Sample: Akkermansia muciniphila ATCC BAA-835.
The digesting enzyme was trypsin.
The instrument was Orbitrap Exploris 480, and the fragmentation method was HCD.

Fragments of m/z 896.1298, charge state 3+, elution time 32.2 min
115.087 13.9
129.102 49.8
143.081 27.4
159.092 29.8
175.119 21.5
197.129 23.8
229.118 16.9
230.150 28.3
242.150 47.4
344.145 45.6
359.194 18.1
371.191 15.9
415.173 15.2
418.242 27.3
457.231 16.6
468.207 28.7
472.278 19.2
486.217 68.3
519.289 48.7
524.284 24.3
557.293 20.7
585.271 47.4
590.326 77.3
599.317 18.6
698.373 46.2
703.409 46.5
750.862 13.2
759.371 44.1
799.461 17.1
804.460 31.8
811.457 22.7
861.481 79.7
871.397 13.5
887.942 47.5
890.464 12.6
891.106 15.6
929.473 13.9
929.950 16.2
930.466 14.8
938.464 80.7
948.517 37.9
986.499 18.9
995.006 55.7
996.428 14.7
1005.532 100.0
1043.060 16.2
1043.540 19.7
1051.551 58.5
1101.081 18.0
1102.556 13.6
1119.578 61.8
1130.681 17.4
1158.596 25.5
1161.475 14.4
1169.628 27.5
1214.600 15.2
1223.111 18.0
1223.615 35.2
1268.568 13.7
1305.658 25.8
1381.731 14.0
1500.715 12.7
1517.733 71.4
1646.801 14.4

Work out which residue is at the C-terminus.
Arginine (R).

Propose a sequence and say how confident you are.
{"AAVEDVLITKEPDWNGSGTLATGSVR": "very high"}

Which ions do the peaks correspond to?
175.119  y1 +R
418.242  y4 +GSV
519.289  y5 +T
590.326  y6 +A
703.409  y7 +L
804.460  y8 +T
861.481  y9 +G
948.517  y10 +S
1005.532  y11 +G
1119.578  y12 +N
1305.658  y13 +W
1517.733  y15 +PD
759.371  y15^2
887.942  y17^2 +KE
938.464  y18^2 +T
995.006  y19^2 +I
1051.551  y20^2 +L
1101.081  y21^2 +V
1158.596  y22^2 +D
1223.111  y23^2 +E
143.081  b2 +AA
242.150  b3 +V
371.191  b4 +E
486.217  b5 +D
698.373  b7 +VL
811.457  b8 +I
1381.731  b13
1102.556  y12-17
1500.715  y15-17
750.862  y15-17^2
929.950  y18-17^2
986.499  y19-17^2
1214.600  y23-17^2
468.207  b5-18
115.087  a2
229.118  VE internal
230.150  TK internal
344.145  VED internal
359.194  TKE internal
457.231  EDVL internal
472.278  ITKE internal
159.092  imm(W)
1223.615  y23^2 M+1

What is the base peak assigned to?
m/z 1005.532 represents y11, namely the last 11 residues (GSGTLATGSVR), charge 1+.

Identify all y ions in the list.
y1, y4, y5, y6, y7, y8, y9, y10, y11, y12, y13, y15, y17, y18, y19, y20, y21, y22 and y23.

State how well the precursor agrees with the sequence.
The calculated m/z comes out at 896.1276, for an error of +2.5 ppm.